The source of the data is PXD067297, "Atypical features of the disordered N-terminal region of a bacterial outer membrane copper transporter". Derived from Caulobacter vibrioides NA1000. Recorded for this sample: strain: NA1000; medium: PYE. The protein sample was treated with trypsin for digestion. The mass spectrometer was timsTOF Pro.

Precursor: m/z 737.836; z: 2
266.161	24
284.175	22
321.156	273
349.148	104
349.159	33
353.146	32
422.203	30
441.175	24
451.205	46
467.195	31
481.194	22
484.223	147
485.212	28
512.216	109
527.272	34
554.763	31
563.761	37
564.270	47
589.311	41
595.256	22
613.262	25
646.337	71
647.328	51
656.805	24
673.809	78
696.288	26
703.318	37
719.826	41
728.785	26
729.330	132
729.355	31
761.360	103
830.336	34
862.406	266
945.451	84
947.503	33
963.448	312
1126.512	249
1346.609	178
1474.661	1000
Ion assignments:
284.18 y2
589.31 y5
646.34 y6
761.36 y7
862.41 y8
963.45 y9
1126.51 y10
563.76 y10++
1346.61 y12
673.81 y12++
349.15 b4
512.22 b5
613.26 b6
266.16 y2-H2O
945.45 y9-H2O
554.76 y10-H2O++
595.26 b6-H2O
696.29 b7-H2O
321.16 a4
484.22 a5
729.33 p-NH3++
1474.66 p
441.18 int. GGYY
481.19 int. YTTD
Proposed sequence: AGGYYTTDGFSAHK
Reliability: high
Elemental formula: C66H91N17O22; Bond coverage: 8 of 13; Protein match: Vitamin B12 receptor (CCNA_01826, A0A0H3C7I0); Location: 207-220; Protein's organism: Caulobacter vibrioides; Precursor neutral mass: 1473.657 Da; Peptide ends: one end was not made by the enzyme; Order taken from the database: A1-G2, G3-Y4, F10-A12, H13-K14